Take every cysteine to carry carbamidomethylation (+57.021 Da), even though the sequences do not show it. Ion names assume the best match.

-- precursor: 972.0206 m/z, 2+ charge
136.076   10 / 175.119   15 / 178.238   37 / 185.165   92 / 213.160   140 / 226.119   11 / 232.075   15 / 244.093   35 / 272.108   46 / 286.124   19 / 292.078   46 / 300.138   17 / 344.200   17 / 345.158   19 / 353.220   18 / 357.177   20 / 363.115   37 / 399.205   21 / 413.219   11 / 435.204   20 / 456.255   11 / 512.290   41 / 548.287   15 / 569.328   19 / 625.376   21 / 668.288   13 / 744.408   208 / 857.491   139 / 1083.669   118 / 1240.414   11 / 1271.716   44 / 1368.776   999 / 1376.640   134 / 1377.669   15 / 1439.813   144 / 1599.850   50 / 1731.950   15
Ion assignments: 175.119 is y1, 185.165 is a2, 213.160 is b2, 226.119 is int(APG), 232.075 is int(CA), 286.124 is int(PGM), 292.078 is int(MC), 344.200 is b3, 363.115 is int(MCA), 399.205 is int(PGML), 435.204 is y3, 512.290 is int(PGMLL), 548.287 is y4, 625.376 is int(PGMLLL), 744.408 is y6, 857.491 is y7, 1083.669 is y9, 1271.716 is y11, 1368.776 is y12, 1439.813 is y13, 1599.850 is y14
First choice: IVMCAPGMLLLPVIMER 0.99
Formula: C86H151N21O21S4; Calculated mass: 1942.0276 Da; Share of listed intensity explained: 84%; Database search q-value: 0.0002; Precursor neutral mass: 1942.027 Da; Order taken from the database: I1-V2, G7-M8, P12-V13, M15-E16

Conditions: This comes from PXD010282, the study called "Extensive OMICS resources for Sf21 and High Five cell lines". Species in the dataset: Spodoptera frugiperda and Trichoplusia ni. Protein cleavage by trypsin. Note that fragments of known charge are reported as if singly charged.